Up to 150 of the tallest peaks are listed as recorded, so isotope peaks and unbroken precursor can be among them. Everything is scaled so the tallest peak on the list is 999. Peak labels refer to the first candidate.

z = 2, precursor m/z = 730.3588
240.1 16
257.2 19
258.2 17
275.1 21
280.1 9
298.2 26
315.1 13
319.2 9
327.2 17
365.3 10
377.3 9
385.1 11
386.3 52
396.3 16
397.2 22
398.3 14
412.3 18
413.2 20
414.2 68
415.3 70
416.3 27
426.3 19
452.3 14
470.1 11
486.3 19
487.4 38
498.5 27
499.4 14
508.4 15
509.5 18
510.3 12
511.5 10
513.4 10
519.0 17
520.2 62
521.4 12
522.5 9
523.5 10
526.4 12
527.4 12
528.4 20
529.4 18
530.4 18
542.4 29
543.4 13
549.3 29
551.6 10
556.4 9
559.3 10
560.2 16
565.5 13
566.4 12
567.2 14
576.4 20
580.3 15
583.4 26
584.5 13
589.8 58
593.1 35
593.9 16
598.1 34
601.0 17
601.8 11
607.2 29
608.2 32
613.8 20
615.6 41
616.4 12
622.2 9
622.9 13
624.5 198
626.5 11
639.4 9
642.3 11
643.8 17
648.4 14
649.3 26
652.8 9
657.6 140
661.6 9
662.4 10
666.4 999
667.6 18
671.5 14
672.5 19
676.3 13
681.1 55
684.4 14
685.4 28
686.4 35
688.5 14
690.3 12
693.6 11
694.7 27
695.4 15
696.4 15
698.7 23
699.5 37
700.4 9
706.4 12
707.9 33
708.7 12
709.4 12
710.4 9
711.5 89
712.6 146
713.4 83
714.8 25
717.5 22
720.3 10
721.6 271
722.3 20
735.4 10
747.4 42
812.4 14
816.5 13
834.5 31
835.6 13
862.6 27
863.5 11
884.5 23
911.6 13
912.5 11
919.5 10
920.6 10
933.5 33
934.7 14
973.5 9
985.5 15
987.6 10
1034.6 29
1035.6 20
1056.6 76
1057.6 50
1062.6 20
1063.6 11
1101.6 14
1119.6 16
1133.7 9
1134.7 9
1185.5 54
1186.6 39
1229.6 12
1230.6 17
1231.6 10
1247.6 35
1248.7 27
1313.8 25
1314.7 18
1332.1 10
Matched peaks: y2 +QK (275.1); y11 (1247.6); y11^2 (624.5); b5 (549.3); b7 +VV (747.4); b8 +H (884.5); b10 +GD (1056.6); b11 +E (1185.5); b12^2 +Q (657.6); y3-H2O (386.3); precursor-H2O^2 (721.6); b10+i (1057.6); b11+i (1186.6); y11+i (1248.7)
Potential peptides:
  VINAEVVHGDEQK with a sodium ion in place of a proton (+21.982 Da) (unlocalised)	probable, 90%
Protein: Uncharacterized protein (Tb05.26K5.450, Q57ZV7)
Location: 56-68
Neutral mass: 1458.703 Da

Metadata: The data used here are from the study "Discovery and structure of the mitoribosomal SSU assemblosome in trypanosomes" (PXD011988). In terms of species, the sample is from Trypanosoma brucei brucei TREU927. Sample conditions: strain: TREU927; material: affinity-purified mitoribosomal small subunit assembly intermediate. Protease for the digest: trypsin. MS used: LTQ Orbitrap Elite. Fragment masses are of low resolution, good to about 0.5 m/z.